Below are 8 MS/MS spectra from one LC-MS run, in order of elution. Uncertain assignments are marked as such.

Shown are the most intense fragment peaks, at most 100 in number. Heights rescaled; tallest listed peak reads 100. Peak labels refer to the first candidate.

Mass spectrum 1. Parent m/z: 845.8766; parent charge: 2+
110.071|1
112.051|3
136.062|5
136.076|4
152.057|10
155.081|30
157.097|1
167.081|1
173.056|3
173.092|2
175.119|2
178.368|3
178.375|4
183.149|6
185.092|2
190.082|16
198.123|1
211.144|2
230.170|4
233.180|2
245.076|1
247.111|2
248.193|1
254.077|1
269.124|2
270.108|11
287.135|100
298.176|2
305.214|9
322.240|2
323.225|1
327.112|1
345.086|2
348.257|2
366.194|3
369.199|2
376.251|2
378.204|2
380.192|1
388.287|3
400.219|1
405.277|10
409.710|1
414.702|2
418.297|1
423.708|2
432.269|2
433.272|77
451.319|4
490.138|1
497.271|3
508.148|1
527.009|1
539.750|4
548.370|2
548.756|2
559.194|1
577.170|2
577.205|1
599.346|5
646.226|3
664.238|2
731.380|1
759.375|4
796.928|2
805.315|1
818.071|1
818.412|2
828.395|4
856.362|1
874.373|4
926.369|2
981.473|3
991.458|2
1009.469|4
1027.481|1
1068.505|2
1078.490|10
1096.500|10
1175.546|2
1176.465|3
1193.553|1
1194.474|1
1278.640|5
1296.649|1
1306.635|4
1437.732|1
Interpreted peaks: 190.082 (y2), 287.135 (y3), 400.219 (y4), 497.271 (y5), 433.272 (b1), 1194.474 (b7), 173.056 (y2-NH3), 269.124 (y3-H2O), 270.108 (y3-NH3), 599.346 (b3-H3PO4), 759.375 (b4-H3PO4), 926.369 (b5-H2O), 1009.469 (b6-H3PO4), 1096.500 (b7-H3PO4), 1176.465 (b7-H2O), 1193.553 (b8-H3PO4), 1306.635 (b9-H3PO4), 405.277 (a1), 155.081 (PG internal), 157.097 (SP-CO internal), 167.081 (SP-H2O internal), 183.149 (PL-CO internal), 185.092 (SP internal), 211.144 (PL internal), 298.176 (SPL internal), 136.076 (immonium Y), 305.214 (intact tag)
Peptide: [+304.2071]-QPS[+79.9663]C[+57.0215]SYSPLPGN
Match probability: 85%
Competing matches: [+304.2071]-QPSC[+57.0215]SYS[+79.9663]PLPGN, 10%
Backbone bonds with an ion: 5 of 11 | Stretches of unproven order: P2-S7, G11-N12

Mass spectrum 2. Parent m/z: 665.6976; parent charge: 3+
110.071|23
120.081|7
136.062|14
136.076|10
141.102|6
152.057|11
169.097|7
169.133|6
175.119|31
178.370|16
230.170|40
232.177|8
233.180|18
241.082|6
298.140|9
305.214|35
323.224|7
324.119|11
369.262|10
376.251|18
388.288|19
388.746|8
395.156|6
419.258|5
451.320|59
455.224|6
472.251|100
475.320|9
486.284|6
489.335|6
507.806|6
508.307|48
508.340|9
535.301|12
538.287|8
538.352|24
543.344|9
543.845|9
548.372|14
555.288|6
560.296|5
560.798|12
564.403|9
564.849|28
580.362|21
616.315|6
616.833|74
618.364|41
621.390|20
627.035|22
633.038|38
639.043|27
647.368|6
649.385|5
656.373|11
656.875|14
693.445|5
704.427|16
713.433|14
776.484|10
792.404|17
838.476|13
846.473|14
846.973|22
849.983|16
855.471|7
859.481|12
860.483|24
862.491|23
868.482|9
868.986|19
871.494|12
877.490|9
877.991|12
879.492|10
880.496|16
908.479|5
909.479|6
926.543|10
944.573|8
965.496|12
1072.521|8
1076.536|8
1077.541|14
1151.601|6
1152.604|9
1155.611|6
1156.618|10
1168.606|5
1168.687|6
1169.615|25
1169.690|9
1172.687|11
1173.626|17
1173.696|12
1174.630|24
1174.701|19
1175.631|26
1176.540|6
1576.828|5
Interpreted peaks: 175.119 (y1), 472.251 (y4), 369.262 (b1++), 508.307 (b3++), 564.849 (b4++), 621.390 (b5++), 846.473 (b9++), 455.224 (y4-NH3), 555.288 (y5-H3PO4), 713.433 (b7-H3PO4++), 633.038 (precursor-H3PO4+++), 298.140 (PAE internal), 136.076 (immonium Y), 305.214 (intact tag), 846.973 (b9++ isotope)
Peptide: [+304.2071]-K[+304.2071]YDIITT[+79.9663]PAER
Match probability: 95%
Competing matches: [+304.2071]-K[+304.2071]YDIIT[+79.9663]TPAER, 5%
Backbone bonds with an ion: 7 of 10 | Stretches of unproven order: Y2-D3, T6-T7, P8-A9

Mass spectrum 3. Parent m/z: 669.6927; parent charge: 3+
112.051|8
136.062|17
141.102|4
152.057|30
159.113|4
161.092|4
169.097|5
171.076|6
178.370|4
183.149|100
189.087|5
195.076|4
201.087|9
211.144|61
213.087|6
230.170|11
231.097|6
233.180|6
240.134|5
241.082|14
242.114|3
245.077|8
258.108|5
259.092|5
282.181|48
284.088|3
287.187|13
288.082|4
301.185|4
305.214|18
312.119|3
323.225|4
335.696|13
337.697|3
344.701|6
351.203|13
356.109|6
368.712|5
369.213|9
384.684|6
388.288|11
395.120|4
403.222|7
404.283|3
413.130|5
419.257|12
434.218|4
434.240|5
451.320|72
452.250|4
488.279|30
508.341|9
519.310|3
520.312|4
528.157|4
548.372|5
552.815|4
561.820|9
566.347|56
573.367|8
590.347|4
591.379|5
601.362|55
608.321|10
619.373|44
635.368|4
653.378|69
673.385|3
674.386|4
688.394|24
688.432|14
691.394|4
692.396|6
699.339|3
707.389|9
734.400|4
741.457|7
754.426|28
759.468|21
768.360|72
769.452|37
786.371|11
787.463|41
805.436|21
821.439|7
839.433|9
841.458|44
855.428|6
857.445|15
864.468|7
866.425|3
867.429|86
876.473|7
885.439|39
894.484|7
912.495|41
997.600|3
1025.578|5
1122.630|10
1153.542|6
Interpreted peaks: 451.320 (y1), 566.347 (y2), 653.378 (y3), 754.426 (y4), 841.458 (y5), 912.495 (y6), 1025.578 (y7), 1122.630 (y8), 561.820 (y8++), 419.257 (b1), 699.339 (b3), 786.371 (b4), 885.439 (b5), 635.368 (y3-H2O), 368.712 (y4-H2O++), 894.484 (y6-H2O), 552.815 (y8-H2O++), 488.279 (b2-H3PO4), 601.362 (b3-H3PO4), 688.394 (b4-H3PO4), 768.360 (b4-H2O), 787.463 (b5-H3PO4), 867.429 (b5-H2O), 997.600 (b7-H3PO4), 857.445 (a5), 161.092 (ST-CO internal), 171.076 (ST-H2O internal), 183.149 (PI-CO internal), 189.087 (ST internal), 211.144 (PI internal), 282.181 (PIA internal), 369.213 (PIAS internal), 305.214 (intact tag)
Peptide: [+304.2071]-NS[+79.9663]ISVPIASTSDK[+304.2071]
Match probability: 99%
Backbone bonds with an ion: 11 of 12 | Stretches of unproven order: S2-I3

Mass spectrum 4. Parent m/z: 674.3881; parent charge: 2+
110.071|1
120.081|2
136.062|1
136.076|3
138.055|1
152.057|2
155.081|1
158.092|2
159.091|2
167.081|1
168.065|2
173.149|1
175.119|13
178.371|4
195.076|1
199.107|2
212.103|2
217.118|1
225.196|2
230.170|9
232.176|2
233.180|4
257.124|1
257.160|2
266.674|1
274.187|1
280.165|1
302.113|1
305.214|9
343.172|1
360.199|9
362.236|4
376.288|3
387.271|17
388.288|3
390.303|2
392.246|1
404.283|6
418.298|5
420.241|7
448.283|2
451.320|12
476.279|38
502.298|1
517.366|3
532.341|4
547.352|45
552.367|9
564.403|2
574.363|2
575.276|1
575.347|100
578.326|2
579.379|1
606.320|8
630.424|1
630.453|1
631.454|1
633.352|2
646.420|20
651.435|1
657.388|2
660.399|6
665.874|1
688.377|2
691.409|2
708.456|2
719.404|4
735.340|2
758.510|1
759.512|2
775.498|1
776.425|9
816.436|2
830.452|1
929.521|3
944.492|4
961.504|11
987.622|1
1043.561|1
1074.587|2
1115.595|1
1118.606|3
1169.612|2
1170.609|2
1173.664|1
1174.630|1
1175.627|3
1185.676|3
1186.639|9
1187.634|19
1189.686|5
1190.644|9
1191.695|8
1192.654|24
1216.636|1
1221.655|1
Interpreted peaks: 175.119 (y1), 274.187 (y2), 387.271 (y3), 502.298 (y4), 688.377 (y5), 816.436 (y6), 944.492 (y7), 404.283 (b1), 532.341 (b2), 660.399 (b3), 961.504 (b5), 1074.587 (b6), 1173.664 (b7), 158.092 (y1-NH3), 257.160 (y2-NH3), 376.288 (a1), 665.874 (precursor-NH3++), 159.091 (immonium W), 305.214 (intact tag)
Peptide: [+304.2071]-VQQWDIVR
Match probability: 90%
Backbone bonds with an ion: 7 of 7 | Stretches of unproven order: none

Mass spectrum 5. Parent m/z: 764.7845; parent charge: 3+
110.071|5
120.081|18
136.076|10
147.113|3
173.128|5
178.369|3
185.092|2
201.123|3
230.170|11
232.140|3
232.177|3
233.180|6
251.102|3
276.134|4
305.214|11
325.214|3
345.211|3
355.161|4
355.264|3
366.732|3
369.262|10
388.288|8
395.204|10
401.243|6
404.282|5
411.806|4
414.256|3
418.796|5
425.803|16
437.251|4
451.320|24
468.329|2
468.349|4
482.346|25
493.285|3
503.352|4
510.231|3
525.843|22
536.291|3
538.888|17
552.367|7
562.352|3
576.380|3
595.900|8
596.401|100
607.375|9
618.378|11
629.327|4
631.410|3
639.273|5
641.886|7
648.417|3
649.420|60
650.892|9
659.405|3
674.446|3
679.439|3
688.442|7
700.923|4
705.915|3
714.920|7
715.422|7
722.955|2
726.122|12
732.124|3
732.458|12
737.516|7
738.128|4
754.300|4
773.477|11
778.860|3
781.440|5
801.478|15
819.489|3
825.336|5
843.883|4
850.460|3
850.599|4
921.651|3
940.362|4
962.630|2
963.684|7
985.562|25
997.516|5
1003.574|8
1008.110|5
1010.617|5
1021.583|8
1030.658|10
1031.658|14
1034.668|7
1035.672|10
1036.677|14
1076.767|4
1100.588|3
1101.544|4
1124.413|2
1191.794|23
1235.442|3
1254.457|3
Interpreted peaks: 451.320 (y1), 552.367 (y2), 649.420 (y3), 325.214 (y3++), 1101.544 (y7), 737.516 (b1), 369.262 (b1++), 850.599 (b2), 425.803 (b2++), 963.684 (b3), 482.346 (b3++), 1076.767 (b4), 538.888 (b4++), 1191.794 (b5), 596.401 (b5++), 688.442 (b7++), 631.410 (y3-H2O), 732.458 (y4-H3PO4), 366.732 (y4-H3PO4++), 819.489 (y5-H3PO4), 1003.574 (y7-H3PO4), 679.439 (b7-H2O++), 722.955 (b8-H2O++), 773.477 (b9-H3PO4++), 732.124 (precursor-H3PO4+++), 185.092 (PS internal), 305.214 (intact tag)
Peptide: [+304.2071]-K[+304.2071]LLLDPSST[+79.9663]PTK[+304.2071]
Match probability: 90%
Competing matches: [+304.2071]-K[+304.2071]LLLDPSS[+79.9663]TPTK[+304.2071], 5%
Backbone bonds with an ion: 9 of 11 | Stretches of unproven order: P6-S7, S8-T9

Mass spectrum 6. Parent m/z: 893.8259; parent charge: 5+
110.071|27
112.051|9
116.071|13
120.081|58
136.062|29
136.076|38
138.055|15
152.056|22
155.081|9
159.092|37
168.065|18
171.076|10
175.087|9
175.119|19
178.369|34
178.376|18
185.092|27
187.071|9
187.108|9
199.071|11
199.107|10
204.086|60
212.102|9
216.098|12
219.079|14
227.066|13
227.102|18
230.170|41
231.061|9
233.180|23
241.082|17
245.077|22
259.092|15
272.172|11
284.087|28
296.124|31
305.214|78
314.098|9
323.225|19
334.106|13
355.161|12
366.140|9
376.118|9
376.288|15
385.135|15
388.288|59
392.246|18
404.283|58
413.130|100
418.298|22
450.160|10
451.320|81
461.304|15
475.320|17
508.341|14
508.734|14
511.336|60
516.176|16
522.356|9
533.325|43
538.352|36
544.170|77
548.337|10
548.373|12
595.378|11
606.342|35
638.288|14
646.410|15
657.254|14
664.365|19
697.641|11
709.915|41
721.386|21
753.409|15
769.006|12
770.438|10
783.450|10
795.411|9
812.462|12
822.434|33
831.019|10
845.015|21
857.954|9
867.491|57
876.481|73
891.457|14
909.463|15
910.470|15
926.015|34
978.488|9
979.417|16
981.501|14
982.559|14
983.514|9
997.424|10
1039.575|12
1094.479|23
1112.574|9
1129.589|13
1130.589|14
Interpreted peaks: 116.071 (y1), 404.283 (b1), 461.304 (b2), 511.336 (b5++), 595.378 (b7++), 709.915 (b10++), 783.450 (b11++), 876.481 (b13++), 926.015 (b14++), 982.559 (b15++), 1039.575 (b16++), 185.092 (y2-H3PO4), 997.424 (y9-H3PO4), 1094.479 (y10-H3PO4), 376.288 (a1), 355.161 (PEQ internal), 120.081 (immonium F), 305.214 (intact tag)
Peptide: [+304.2071]-VGGAK[+304.2071]PAGGDFGEVLNSTANATSTMTTEPPPEQMTES[+79.9663]P
Match probability: 65%
Competing matches: [+304.2071]-VGGAK[+304.2071]PAGGDFGEVLNSTANATSTMTTEPPPEQMT[+79.9663]ESP, 5%

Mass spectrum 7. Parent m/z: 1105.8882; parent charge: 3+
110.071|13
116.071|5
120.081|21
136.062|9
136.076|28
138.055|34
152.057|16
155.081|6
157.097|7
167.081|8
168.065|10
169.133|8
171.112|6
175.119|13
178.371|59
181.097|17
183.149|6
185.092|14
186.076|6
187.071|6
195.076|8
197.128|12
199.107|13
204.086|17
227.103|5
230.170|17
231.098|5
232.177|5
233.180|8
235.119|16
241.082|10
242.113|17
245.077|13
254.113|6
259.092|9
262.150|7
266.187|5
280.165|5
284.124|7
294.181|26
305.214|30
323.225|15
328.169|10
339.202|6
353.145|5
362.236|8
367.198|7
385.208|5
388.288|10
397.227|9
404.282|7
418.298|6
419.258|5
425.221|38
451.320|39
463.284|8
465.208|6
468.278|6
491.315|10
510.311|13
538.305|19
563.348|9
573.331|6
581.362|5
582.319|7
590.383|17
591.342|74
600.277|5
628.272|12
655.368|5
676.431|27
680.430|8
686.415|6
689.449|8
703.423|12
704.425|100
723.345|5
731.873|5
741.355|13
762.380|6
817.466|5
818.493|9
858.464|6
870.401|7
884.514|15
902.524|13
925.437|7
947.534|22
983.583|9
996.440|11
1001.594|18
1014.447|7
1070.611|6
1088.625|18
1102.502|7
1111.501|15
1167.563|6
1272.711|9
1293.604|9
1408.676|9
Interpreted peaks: 116.071 (y1), 362.236 (b1), 463.284 (b2), 591.342 (b3), 704.425 (b4), 902.524 (b6), 1001.594 (b7), 1088.625 (b8), 1272.711 (b10), 185.092 (y2-H3PO4), 242.113 (y3-H3PO4), 1014.447 (y9-H3PO4), 1111.501 (y10-H3PO4), 1408.676 (y13-H3PO4), 573.331 (b3-H2O), 686.415 (b4-H2O), 884.514 (b6-H2O), 983.583 (b7-H2O), 1070.611 (b8-H2O), 563.348 (a3), 676.431 (a4), 294.181 (PPV internal), 328.169 (PVM internal), 339.202 (QLP internal), 385.208 (PTVS internal), 425.221 (PPVM internal), 465.208 (PHTE internal), 538.305 (PPVMI internal), 628.272 (PHTEY internal), 741.355 (PHTEYI internal), 110.071 (immonium H), 136.076 (immonium Y), 305.214 (intact tag)
Peptide: [+304.2071]-GTQLPTVSPSPPVMIPTVPHTEYIEGS[+79.9663]P
Match probability: 90%
Competing matches: [+304.2071]-GTQLPTVSPSPPVMIPTVPHT[+79.9663]EYIEGSP, 5%
Backbone bonds with an ion: 9 of 27 | Stretches of unproven order: P5-T6, P9-S10, P11-S27

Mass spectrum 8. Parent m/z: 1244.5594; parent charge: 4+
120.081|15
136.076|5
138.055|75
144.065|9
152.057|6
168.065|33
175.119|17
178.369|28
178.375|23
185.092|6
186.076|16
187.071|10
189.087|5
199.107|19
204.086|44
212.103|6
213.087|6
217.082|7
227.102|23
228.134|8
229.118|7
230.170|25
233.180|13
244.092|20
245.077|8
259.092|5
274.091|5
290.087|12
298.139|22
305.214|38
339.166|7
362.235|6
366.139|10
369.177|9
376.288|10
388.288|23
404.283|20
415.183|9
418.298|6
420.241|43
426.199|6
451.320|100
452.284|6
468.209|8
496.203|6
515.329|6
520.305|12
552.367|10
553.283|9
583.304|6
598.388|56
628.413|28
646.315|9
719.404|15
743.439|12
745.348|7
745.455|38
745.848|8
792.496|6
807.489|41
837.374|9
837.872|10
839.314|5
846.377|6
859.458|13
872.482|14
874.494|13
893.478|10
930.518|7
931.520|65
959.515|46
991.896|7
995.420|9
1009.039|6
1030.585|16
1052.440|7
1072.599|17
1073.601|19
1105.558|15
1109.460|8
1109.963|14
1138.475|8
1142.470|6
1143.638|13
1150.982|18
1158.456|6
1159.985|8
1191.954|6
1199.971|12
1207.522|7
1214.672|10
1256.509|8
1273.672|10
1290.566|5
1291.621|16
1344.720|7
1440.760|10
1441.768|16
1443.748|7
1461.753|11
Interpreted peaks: 451.320 (y1), 598.388 (y2), 745.455 (y3), 874.494 (y4), 931.520 (y5), 1030.585 (y6), 1273.672 (y8), 1461.753 (y10), 420.241 (b1), 583.304 (b2), 893.478 (b5), 1105.558 (b7), 553.283 (b7++), 1291.621 (b9), 646.315 (b9++), 1443.748 (y10-H2O), 745.348 (b11-H3PO4++), 846.377 (b13-H3PO4++), 1158.456 (b18-H3PO4++), 228.134 (GLG internal), 244.092 (GEG internal), 120.081 (immonium F), 136.076 (immonium Y), 305.214 (intact tag), 745.848 (b11-H3PO4++ isotope)
Peptide: [+304.2071]-DYGPRPDADS[+79.9663]ESDNS[+79.9663]DNNTIFVQGLGEGVSTDQVGEFFK[+304.2071]
Match probability: 55%
Competing matches: [+304.2071]-DYGPRPDADSES[+79.9663]DNS[+79.9663]DNNTIFVQGLGEGVSTDQVGEFFK[+304.2071], 10%; [+304.2071]-DYGPRPDADS[+79.9663]ESDNSDNNT[+79.9663]IFVQGLGEGVSTDQVGEFFK[+304.2071], 10%; [+304.2071]-DYGPRPDADS[+79.9663]ES[+79.9663]DNSDNNTIFVQGLGEGVSTDQVGEFFK[+304.2071], 5%

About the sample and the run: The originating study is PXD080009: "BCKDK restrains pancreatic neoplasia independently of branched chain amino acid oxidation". Material from Mus musculus was analysed. Pancreas ground under liquid nitrogen, lysed with SDC, S-trap tryptic digestion, TMTpro 16-plex labelling, Fe-NTA phosphopeptide enrichment, nanoLC Orbitrap Fusion Lumos with FAIMS, DDA hrMS2. The sample: material: pancreas tissue; extract: phosphopeptide enrichment (Fe-NTA). For digestion, trypsin was used. Acquired on Orbitrap Fusion Lumos with HCD.